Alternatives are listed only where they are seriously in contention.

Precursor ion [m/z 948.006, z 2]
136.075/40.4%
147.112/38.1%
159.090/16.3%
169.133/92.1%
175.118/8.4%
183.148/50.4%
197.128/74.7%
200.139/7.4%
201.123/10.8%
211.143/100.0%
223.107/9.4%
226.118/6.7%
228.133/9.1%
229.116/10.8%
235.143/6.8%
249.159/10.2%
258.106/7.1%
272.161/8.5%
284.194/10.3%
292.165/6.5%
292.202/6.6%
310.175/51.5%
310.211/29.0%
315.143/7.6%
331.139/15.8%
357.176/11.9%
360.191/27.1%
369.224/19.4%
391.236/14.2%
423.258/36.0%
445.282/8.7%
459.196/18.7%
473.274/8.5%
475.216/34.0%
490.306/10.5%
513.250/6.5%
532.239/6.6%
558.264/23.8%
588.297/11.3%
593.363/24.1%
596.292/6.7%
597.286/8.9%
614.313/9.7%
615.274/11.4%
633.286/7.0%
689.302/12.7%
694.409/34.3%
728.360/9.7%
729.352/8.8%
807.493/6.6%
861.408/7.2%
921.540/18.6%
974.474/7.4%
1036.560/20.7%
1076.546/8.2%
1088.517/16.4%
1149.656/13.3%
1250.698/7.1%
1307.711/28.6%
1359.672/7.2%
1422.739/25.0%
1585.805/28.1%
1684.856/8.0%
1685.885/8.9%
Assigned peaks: 147.112 is y1 +K; 310.175 is y2 +Y; 423.258 is y3 +L; 593.363 is y5 +GI; 694.409 is y6 +T; 807.493 is y7 +I; 921.540 is y8 +N; 1036.560 is y9 +D; 1149.656 is y10 +L; 1250.698 is y11 +T; 1307.711 is y12 +G; 1422.739 is y13 +D; 1585.805 is y14 +Y; 1684.856 is y15 +V; 211.143 is b2 +IP; 310.211 is b3 +V; 473.274 is b4 +Y; 588.297 is b5 +D; 974.474 is b9; 1088.517 is b10 +N; 1359.672 is b13 +ITG; 292.165 is y2-H2O; 292.202 is b3-H2O; 728.360 is b7-H2O; 183.148 is a2; 445.282 is a4; 169.133 is int. PV-CO; 197.128 is int. PV; 200.139 is int. NI-CO; 201.123 is int. LD-CO; 228.133 is int. NI; 229.116 is int. LD; 272.161 is int. GTL; 284.194 is int. GIL; 360.191 is int. PVY; 475.216 is int. PVYD; 532.239 is int. PVYDG; 633.286 is int. PVYDGT; 136.075 is immonium Y
Peptide call: IPVYDGTLDNITGILYK (confidence 99%)
Modifications: none; Elemental formula: C88H139N19O27; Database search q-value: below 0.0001; Taxon: Nitrospira moscoviensis; Neutral mass: 1893.997 Da; Order not shown by the fragments: I1-P2

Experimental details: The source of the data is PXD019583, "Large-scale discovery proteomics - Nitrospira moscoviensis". The biological material was derived from Nitrospira moscoviensis. Recorded for this sample: run type: fraction series; strain: M-1; genome: NZ_CP011801.1; material: cells; medium: NOB mineral salts medium with nitrite; setting: membrane bioreactor, steady state; extract: soluble protein fraction, high pH reversed-phase fractionated; fraction: high pH fraction 6. Proteins were subjected to digestion with trypsin. Recorded on Q Exactive.